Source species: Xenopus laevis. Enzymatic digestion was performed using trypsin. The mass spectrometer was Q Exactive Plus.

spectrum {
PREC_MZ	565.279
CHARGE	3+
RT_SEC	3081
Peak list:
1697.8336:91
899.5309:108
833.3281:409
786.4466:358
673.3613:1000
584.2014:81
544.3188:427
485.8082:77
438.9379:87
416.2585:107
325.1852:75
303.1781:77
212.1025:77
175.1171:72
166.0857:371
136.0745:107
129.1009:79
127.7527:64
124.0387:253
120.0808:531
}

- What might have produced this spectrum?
  GM[+15.9949]SEYPNLLEQIQR
Reliability: near certain
Runners-up: n/a

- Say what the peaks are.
  * 175.1171 = y1
* 303.1781 = y2
* 416.2585 = y3
* 544.3188 = y4
* 673.3613 = y5
* 786.4466 = y6
* 899.5309 = y7
* 584.2014 = b5
* 212.1025 = internal-PN
* 325.1852 = internal-PNL
* 136.0745 = imm Y

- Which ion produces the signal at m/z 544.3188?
  At m/z 544.3188 the ion is y4, which denotes the last 4 residues (QIQR), charge 1+.